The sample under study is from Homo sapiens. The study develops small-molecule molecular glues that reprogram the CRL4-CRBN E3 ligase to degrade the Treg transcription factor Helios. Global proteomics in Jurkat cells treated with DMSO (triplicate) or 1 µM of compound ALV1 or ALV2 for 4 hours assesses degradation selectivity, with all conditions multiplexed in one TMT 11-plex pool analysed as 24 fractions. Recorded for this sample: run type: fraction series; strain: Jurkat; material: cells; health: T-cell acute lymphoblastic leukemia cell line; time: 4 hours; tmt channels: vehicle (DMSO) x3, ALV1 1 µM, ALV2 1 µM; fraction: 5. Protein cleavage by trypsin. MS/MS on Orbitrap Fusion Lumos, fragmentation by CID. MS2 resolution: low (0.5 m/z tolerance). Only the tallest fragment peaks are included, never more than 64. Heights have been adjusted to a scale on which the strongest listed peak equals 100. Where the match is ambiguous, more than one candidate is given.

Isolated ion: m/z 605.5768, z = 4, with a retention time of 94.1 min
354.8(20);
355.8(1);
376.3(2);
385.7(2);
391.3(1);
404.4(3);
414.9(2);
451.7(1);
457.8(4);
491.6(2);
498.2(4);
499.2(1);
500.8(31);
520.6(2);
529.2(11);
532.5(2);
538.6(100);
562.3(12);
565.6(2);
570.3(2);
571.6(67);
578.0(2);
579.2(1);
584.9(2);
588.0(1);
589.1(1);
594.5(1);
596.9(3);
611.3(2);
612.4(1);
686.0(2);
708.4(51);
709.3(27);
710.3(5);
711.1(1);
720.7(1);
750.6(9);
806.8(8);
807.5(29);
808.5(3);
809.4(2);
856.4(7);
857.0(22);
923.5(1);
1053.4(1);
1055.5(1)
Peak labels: 538.6 is b10^3; 571.6 is b11^3; 708.4 is y5; 500.8 is b9^3; 807.5 is y6; 709.3 is y5 13C; 354.8 is y5^2; 750.6 is b9^2; 806.8 is b10^2; 856.4 is b11^2; 498.2 is y3; 457.8 is b8^3; 808.5 is y6 13C; 404.4 is y6^2; 499.2 is y3 13C
Rank 1: (tmt)-AK(tmt)PFHDSEELVPLC(cam)YR, very strong
Monoisotopic mass: 2418.2771 Da
Mass error: +0.4 ppm
Backbone bonds with an ion: 5 of 15
Source protein: Intraflagellar transport protein 122 homolog (IFT122, Q9HBG6)
Taxon: Homo sapiens
Measured neutral mass: 2418.278 Da
Residues the ladder does not order: A1-E8, P12-L13, C14-R16